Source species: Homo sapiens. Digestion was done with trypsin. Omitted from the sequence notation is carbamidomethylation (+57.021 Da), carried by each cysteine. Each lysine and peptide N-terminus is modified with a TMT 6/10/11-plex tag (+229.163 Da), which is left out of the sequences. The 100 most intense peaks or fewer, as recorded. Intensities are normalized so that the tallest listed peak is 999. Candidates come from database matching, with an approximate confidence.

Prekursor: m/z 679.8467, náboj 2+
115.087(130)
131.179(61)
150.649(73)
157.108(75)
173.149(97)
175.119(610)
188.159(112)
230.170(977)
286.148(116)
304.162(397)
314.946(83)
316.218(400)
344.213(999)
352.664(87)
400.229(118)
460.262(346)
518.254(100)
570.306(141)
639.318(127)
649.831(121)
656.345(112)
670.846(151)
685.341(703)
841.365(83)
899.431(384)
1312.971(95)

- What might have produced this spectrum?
  NPEDVDRER
Estimated confidence: 99%

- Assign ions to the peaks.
  344.213 [b1], 230.170 [whole tag], 685.341 [b4], 175.119 [y1], 316.218 [a1], 304.162 [y2], 899.431 [b6], 460.262 [y3], 670.846 [parent-H2O++], 570.306 [b3], 286.148 [y2-H2O], 656.345 [y5-H2O], 157.108 [y1-H2O]